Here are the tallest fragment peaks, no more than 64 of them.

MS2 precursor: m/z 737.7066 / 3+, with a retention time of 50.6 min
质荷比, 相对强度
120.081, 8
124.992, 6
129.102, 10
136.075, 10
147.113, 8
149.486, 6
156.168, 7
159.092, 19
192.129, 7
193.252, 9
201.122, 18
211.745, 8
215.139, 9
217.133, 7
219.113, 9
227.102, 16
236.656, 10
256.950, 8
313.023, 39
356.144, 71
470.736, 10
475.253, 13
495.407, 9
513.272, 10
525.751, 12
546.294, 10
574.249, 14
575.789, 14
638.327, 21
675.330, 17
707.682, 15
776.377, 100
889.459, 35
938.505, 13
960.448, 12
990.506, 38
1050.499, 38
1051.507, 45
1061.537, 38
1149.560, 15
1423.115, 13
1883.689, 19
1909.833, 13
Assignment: DLWIHEQQVATLTEAEAQK selected as M+1 (90%)
Modified residues: none; Formula: C97H152N26O33; Intensity explained: 52%; Bonds covered: 9 of 18; Source protein: Uncharacterized protein C8orf74 (C8orf74, Q6P047); Residues: 160-178; Organism: Homo sapiens; Observed mass: 2210.098 Da (M+1 peak); Order not fixed by the main ion series: D1-Q8, E16-Q18
Explained peaks:
  776.377 y7+
  1051.507 b8+ isotope
  1061.537 y10+
  1050.499 b8+
  990.506 y9+
  889.459 y8+
  159.092 imm W
  201.122 a2+
  675.330 y6+
  1149.560 b9+
  475.253 y4+
  525.751 b8++
  129.102 y1-H2O+
  546.294 y5+
  215.139 int TL
  147.113 y1+

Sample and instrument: organism=Homo sapiens. The proteins had been digested by trypsin. Precursors were fragmented using HCD.